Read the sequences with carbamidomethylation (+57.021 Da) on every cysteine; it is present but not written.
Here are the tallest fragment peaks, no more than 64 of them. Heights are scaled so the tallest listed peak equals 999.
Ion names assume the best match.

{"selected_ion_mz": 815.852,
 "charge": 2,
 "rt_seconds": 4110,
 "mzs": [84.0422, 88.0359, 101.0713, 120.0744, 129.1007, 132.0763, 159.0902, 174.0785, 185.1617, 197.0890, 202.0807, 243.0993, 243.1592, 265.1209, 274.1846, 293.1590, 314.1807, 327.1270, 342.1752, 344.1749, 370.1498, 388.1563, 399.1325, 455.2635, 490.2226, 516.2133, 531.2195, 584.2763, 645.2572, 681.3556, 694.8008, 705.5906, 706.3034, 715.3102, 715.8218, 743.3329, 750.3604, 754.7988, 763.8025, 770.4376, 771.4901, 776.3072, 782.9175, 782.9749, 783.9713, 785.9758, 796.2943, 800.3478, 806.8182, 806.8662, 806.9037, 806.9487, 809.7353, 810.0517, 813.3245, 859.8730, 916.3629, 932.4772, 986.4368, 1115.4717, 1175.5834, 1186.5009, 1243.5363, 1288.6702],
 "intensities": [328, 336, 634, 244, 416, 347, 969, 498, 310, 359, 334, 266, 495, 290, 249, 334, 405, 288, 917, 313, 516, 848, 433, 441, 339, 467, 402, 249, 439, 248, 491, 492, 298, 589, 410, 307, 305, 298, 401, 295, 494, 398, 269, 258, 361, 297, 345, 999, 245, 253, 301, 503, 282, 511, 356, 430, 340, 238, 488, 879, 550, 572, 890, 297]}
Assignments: 743.3329 y6 | 800.3478 y7 | 986.4368 y8 | 1115.4717 y9 | 1186.5009 y10 | 1243.5363 y11 | 715.3102 y12^2 | 202.0807 b2 | 388.1563 b3 | 516.2133 b5 | 645.2572 b6 | 129.1007 y1-H2O | 706.3034 y12-H2O^2 | 370.1498 b3-H2O | 813.3245 b7-H2O | 159.0902 imm W
Rank 1: NSWGAEWGDNGYFK
How sure: secure
Theoretical neutral mass: 1629.6848 Da
Explained intensity: 34%
Backbone bonds with an ion: 7 of 13
Protein match: Thiol protease aleurain-like protein (L484_027393, W9QSG4)
Position in protein: 324-337

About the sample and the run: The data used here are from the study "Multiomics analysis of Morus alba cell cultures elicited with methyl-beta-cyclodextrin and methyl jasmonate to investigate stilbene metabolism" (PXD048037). Sample origin: Morus alba. Experimental condition: material: suspension culture cells; extract: total protein, phenol extraction, tryptic digest. Digestion enzyme: trypsin. MS/MS on 6550 iFunnel Q-TOF LC/MS, fragmentation by CID.